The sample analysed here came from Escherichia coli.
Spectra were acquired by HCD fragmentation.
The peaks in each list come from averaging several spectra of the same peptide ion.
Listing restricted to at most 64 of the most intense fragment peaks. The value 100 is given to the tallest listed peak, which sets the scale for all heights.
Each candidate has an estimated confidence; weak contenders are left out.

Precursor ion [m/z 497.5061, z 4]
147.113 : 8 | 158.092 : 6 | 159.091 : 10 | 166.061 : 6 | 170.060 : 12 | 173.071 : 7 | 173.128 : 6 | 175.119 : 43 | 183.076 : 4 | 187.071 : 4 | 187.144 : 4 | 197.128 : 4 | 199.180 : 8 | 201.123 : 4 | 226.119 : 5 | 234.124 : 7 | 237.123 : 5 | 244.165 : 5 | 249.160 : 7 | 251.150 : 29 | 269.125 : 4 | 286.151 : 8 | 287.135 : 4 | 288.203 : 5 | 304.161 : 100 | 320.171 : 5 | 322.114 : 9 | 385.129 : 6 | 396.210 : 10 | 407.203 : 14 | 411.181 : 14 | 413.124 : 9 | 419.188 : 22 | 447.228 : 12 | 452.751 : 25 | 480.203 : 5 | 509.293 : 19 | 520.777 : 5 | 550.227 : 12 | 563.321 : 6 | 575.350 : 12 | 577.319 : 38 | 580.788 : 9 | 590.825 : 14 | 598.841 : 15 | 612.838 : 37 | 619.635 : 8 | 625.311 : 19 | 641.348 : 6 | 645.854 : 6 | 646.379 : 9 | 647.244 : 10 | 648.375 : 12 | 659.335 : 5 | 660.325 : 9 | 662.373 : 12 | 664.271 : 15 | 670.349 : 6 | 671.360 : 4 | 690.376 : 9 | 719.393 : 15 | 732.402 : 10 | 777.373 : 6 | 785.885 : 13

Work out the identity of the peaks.
y1 +R: 175.119
y2 +E: 304.161
y3 +D: 419.188
y4 +M: 550.227
y5 +N: 664.271
y11++: 659.335
y16+++: 625.311
b6: 670.349
b10++: 577.319
b11++ +A: 612.838
b12++ +V: 662.373
b13++ +N: 719.393
y1-NH3: 158.092
y2-H2O: 286.151
y2-NH3: 287.135
y5-NH3: 647.244
b6 13C: 671.360

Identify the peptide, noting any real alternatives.
LGDRVEVRVEAVNMDER
Estimated probability: 99%
Runners-up: none in contention

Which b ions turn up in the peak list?
b6, b10, b11, b12 and b13.

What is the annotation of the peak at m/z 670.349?
The annotation at m/z 670.349 is b6, which stands for the first 6 residues (LGDRVE), charge 1+.

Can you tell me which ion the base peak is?
mz=304.161; ion=y2; description=the last 2 residues (ER), charge 1+